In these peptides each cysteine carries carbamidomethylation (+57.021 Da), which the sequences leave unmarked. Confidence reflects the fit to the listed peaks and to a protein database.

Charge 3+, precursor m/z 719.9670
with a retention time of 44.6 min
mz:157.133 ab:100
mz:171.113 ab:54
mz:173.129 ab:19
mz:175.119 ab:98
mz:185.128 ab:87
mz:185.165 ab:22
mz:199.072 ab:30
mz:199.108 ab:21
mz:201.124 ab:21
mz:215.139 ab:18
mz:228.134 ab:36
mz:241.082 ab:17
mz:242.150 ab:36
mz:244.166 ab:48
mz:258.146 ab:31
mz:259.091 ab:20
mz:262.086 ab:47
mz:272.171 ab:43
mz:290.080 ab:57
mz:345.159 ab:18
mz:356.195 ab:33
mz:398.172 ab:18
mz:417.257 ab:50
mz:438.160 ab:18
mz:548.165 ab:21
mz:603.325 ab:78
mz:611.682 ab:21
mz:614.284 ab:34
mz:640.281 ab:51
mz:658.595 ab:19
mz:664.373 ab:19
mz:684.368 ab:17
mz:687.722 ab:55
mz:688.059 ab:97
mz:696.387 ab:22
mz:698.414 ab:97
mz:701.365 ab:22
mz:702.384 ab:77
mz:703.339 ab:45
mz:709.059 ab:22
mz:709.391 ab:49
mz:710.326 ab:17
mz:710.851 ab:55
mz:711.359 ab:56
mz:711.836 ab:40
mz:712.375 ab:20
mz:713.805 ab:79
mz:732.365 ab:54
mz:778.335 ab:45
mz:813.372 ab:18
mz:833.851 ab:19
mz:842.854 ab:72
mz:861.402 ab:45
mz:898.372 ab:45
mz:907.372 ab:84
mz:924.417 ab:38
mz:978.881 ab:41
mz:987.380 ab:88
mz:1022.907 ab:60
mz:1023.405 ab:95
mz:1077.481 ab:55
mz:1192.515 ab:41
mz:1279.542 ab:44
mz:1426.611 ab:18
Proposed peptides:
- IACEEEFSDSEEEGEGGRK	99%
Modified residues: only the fixed ones
Monoisotopic mass: 2156.8804 Da
Error: -0.6 ppm
Intensity explained: 51%
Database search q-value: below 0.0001
Protein: Histone deacetylase 1 (HDAC1, Q13547)
Taxon: Homo sapiens
Measured neutral mass: 2156.879 Da
Order not shown by the fragments: S10-E11, G14-E15, G16-K19
Peak assignments: {"y4": 417.257, "y6": 603.325, "y7": 732.365, "y8": 861.402, "y10": 1077.481, "y11": 1192.515, "y12": 1279.542, "y12^2": 640.281, "y13": 1426.611, "y13^2": 713.805, "y14^2": 778.335, "y15^2": 842.854, "y16^2": 907.372, "y17^2": 987.380, "y17^3": 658.595, "y18^2": 1022.907, "b2": 185.128, "b3": 345.159, "y15-H2O^2": 833.851, "y16-H2O^2": 898.372, "y17-NH3^2": 978.881, "a2": 157.133, "int(EE-H2O)": 241.082, "int(EE)": 259.091, "int(CE-CO)": 262.086, "int(CE)": 290.080, "int(CEEE)": 548.165, "y18^2 13C": 1023.405}

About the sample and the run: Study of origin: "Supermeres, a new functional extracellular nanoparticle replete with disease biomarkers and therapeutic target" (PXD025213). Biological source: Homo sapiens. Protease for the digest: trypsin. Instrument used: Q Exactive Plus. Fragmentation used: HCD.